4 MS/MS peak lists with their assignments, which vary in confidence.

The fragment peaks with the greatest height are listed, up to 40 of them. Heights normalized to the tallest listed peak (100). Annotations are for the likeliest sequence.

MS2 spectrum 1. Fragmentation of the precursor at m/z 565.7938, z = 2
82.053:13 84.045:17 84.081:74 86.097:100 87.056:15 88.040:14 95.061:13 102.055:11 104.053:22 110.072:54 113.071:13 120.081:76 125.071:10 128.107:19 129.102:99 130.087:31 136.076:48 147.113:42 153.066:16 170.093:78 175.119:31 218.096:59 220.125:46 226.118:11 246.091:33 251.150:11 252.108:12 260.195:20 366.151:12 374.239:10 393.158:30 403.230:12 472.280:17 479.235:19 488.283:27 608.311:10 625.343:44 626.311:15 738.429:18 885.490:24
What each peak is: 147.113 is y_1, 260.195 is y_2, 374.239 is y_3, 488.283 is y_4, 625.343 is y_5, 738.429 is y_6, 885.490 is y_7, 246.091 is b_2, 393.158 is b_3, 129.102 is y_1-18, 130.087 is y_1-17, 608.311 is y_5-17, 87.056 is a_1, 218.096 is a_2, 251.150 is int IH, 252.108 is int HN, 366.151 is int HNN, 479.235 is int IHNN, 84.081 is imm K-17, 86.097 is imm L/I, 104.053 is imm M, 110.072 is imm H, 120.081 is imm F
Leading candidate: NMFIHNNIK
Posterior probability: 0.99

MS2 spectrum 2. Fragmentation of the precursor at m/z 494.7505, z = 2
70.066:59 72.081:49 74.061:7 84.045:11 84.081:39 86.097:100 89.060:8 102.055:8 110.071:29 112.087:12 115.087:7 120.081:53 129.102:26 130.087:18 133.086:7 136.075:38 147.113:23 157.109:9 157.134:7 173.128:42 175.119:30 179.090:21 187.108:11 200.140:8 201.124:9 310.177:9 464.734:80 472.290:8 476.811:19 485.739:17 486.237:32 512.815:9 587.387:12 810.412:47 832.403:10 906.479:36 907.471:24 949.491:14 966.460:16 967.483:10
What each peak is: 147.113 is y_1, 310.177 is y_2, 201.124 is b_2, 129.102 is y_1-18, 130.087 is y_1-17, 173.128 is a_2, 485.739 is parent-18^2+, 486.237 is parent-17^2+, 84.081 is imm K-17, 86.097 is imm L/I, 136.075 is imm Y
Leading candidate: SLYDSIYK
Posterior probability: 0.35
Lower-ranked matches: VGSFC[Carbamidomethyl]KYK, probability 0.05
More than one peptide fits the precursor and some of the fragments.

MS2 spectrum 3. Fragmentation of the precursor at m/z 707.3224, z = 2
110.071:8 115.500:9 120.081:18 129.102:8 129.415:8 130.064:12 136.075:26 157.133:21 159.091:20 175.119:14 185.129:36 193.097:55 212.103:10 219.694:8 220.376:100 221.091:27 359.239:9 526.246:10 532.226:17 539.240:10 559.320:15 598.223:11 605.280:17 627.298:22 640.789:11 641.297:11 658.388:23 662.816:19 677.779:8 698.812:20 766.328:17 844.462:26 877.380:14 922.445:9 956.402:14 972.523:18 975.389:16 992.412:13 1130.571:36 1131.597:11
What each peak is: -
Leading candidate: unassigned

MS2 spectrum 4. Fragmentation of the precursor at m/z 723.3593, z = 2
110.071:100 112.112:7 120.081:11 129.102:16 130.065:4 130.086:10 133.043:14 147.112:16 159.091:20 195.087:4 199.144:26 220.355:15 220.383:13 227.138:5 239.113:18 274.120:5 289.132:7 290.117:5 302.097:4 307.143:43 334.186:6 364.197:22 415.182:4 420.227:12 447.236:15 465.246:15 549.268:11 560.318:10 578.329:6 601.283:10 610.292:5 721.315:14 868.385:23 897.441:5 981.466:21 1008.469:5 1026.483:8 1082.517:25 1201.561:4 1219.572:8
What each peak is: -
Leading candidate: no peptide assigned

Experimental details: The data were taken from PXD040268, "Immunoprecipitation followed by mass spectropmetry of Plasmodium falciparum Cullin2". In terms of species, the sample is from Plasmodium falciparum 3D7. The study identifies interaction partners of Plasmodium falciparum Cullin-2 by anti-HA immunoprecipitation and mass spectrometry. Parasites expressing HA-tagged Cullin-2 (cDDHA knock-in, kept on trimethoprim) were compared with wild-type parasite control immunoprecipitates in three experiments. Sample conditions: material: asexual blood-stage parasites (saponin-isolated); genotype: PfCullin-2-cDDHA knock-in (HA-tagged); treatment: bait PfCullin-2-HA; extract: anti-HA immunoprecipitate. The peptides result from digestion with trypsin. Fragmentation was carried out by HCD, with Q Exactive HF as the instrument.